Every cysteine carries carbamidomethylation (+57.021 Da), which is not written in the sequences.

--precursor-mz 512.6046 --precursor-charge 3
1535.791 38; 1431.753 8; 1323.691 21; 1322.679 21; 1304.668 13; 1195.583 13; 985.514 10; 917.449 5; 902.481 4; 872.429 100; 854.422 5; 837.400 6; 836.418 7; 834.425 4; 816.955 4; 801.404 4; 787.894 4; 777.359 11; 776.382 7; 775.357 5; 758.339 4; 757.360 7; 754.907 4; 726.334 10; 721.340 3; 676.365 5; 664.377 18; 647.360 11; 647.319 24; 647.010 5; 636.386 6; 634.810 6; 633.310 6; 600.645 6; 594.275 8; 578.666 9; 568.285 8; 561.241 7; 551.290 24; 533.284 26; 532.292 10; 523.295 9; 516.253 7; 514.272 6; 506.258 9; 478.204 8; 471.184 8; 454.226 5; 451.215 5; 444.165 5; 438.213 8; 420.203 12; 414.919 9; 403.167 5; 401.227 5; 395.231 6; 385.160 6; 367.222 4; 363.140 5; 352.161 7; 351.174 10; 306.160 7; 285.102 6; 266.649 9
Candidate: NVHSILPQDHTFK
Match confidence: confident, 99%
Mods: none
Precursor error: +1.8 ppm
Matched intensity: 55%
Bonds covered: 8 of 12
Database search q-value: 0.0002
Protein match: MAM domain-containing protein 2 (MAMDC2, Q7Z304)
Neutral mass: 1534.792 Da
Order not shown by the fragments: N1-V2, P7-Q8, T11-K13
Labelled peaks:
1535.791 38 [?]; 1431.753 8 [?]; 1323.691 21 [y11+ M+1]; 1322.679 21 [y11+]; 1304.668 13 [y11-H2O+]; 1195.583 13 [?]; 985.514 10 [y8+]; 917.449 5 [?]; 902.481 4 [?]; 872.429 100 [y7+]; 854.422 5 [y7-H2O+]; 837.400 6 [?]; 836.418 7 [?]; 834.425 4 [?]; 816.955 4 [?]; 801.404 4 [?]; 787.894 4 [?]; 777.359 11 [?]; 776.382 7 [?]; 775.357 5 [?]; 758.339 4 [y6-NH3+]; 757.360 7 [y6-H2O+]; 754.907 4 [?]; 726.334 10 [?]; 721.340 3 [?]; 676.365 5 [?]; 664.377 18 [b6+]; 647.360 11 [b6-NH3+]; 647.319 24 [y5+]; 647.010 5 [?]; 636.386 6 [a6+]; 634.810 6 [?]; 633.310 6 [?]; 600.645 6 [?]; 594.275 8 [?]; 578.666 9 [?]; 568.285 8 [?]; 561.241 7 [?]; 551.290 24 [b5+]; 533.284 26 [b5-H2O+]; 532.292 10 [y4+]; 523.295 9 [?]; 516.253 7 [?]; 514.272 6 [y4-H2O+]; 506.258 9 [?]; 478.204 8 [int. PQDH]; 471.184 8 [?]; 454.226 5 [?]; 451.215 5 [?]; 444.165 5 [?]; 438.213 8 [b4+]; 420.203 12 [b4-H2O+]; 414.919 9 [?]; 403.167 5 [?]; 401.227 5 [?]; 395.231 6 [y3+]; 385.160 6 [?]; 367.222 4 [?]; 363.140 5 [?]; 352.161 7 [?]; 351.174 10 [b3+]; 306.160 7 [?]; 285.102 6 [?]; 266.649 9 [y4++]

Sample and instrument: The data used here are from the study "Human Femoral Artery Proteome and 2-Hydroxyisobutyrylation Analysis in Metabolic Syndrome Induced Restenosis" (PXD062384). Taxonomy: Homo sapiens. Cleaved with trypsin. The instrument in this experiment was timsTOF Pro. Where isotope peaks gave a fragment's charge, it was converted to its singly charged m/z.